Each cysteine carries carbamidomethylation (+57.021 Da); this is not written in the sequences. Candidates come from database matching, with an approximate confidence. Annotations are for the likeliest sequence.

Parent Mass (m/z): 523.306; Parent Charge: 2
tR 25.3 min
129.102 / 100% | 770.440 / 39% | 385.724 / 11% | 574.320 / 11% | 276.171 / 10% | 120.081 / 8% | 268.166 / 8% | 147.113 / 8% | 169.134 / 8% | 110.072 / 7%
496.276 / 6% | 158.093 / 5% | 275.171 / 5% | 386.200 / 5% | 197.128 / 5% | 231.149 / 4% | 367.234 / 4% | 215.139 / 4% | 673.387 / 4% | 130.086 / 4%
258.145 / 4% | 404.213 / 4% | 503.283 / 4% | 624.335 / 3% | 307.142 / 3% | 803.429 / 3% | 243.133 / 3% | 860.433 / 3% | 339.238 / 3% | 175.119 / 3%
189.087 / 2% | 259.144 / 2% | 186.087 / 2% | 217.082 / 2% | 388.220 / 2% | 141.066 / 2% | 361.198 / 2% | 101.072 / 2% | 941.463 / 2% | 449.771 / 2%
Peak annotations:
147.113  y1
275.171  y2
404.213  y3
503.283  y4
574.320  y5
673.387  y6
770.440  y7
385.724  y7(2+)
449.771  y8(2+)
276.171  b2
129.102  y1-H2O
130.086  y1-NH3
258.145  y2-NH3
386.200  y3-H2O
259.144  b2-NH3
268.166  PVA internal
367.234  PVAV internal
496.276  PVAVE internal
624.335  PVAVEQ internal
101.072  imm. Q
120.081  imm. F
Best candidate: FKPVAVEQK - secure
Modified residues: none
Elemental formula: C49H80N12O13
Intensity explained: 79%
Protein: Spindle and kinetochore-associated protein 2 (SKA2, Q8WVK7)
Position in protein: 64-72
Protein's organism: Homo sapiens

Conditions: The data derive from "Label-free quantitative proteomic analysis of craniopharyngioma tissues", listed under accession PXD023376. Sample organism: Homo sapiens. Label-free proteomic comparison of the two craniopharyngioma subtypes, adamantinomatous (ACP) and papillary (PCP), using frozen tumor tissue. Six ACP and six PCP tumors were each analysed by single-run LC-MS/MS to find subtype-associated protein changes. Experimental condition: material: tumor tissue; clinical group: adamantinomatous craniopharyngioma. Digestion was done with trypsin. Fragmentation by HCD; spectra measured on Q Exactive Plus.